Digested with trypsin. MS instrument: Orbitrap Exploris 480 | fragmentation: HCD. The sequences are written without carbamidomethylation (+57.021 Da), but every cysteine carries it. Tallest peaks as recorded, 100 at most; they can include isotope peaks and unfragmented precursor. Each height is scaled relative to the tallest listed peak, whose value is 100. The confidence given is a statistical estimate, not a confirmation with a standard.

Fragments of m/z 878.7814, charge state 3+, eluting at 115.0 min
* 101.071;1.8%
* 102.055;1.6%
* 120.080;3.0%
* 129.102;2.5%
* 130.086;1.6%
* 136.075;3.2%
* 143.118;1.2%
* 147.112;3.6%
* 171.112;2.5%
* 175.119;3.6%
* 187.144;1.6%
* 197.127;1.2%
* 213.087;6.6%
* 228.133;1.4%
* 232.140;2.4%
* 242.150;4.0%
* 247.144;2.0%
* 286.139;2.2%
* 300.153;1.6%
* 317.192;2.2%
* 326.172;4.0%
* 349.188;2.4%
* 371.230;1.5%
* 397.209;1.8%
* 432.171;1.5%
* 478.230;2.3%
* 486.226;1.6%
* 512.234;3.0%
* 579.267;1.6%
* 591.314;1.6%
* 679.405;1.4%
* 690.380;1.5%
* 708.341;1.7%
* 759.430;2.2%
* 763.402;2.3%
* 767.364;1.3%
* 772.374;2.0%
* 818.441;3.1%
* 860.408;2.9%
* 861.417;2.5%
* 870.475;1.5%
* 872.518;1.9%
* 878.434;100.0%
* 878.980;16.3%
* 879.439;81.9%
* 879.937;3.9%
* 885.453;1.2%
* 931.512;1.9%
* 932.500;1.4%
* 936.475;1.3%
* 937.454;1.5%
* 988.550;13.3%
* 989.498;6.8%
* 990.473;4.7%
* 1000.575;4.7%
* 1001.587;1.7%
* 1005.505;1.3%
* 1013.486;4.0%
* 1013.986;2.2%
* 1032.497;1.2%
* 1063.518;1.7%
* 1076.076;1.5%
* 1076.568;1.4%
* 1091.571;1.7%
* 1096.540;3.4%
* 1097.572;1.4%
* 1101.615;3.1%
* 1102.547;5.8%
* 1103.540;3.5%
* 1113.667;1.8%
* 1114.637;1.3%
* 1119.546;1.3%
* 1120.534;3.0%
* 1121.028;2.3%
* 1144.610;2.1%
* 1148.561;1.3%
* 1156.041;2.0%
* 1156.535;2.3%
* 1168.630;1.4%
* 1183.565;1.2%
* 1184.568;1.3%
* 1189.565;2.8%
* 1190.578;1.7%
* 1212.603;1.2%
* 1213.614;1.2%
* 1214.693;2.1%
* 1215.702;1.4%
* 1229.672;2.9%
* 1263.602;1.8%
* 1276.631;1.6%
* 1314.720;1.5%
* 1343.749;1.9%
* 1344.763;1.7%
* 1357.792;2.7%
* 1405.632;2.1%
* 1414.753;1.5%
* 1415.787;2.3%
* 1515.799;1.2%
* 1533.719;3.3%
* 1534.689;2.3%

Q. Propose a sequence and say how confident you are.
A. RLESSGETEISSEQIGLQVLEAMK
Confidence: firm

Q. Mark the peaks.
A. y_1 +K (147.112); y_3 +AM (349.188); y_4 +E (478.230); y_5 +L (591.314); y_6 +V (690.380); y_7 +Q (818.441); y_8 +L (931.512); y_9 +G (988.550); y_10 +I (1101.615); y_11 +Q (1229.672); b_8 (860.408); b_10 +EI (1102.547); b_11 +S (1189.565); b_13 +SE (1405.632); b_14 +Q (1533.719); b_14^2+ (767.364); y_1-H2O (129.102); y_1-NH3 (130.086); b_9-H2O^2+ (486.226); b_19-H2O^2+ (1013.486); internal SSEQ (432.171); immonium Q (101.071); immonium E (102.055); b_8 isotope (861.417); b_19-H2O^2+ isotope (1013.986); b_11 isotope (1190.578)
Likely also present: VAATAETLQLTQLLER, 2+, precursor 879.00. Ions: b_2 (171.112); y_1 (175.119); b_3 (242.150); y_6 (759.430); y_7 (872.518); y_8 (1000.575); y_11 (1343.749)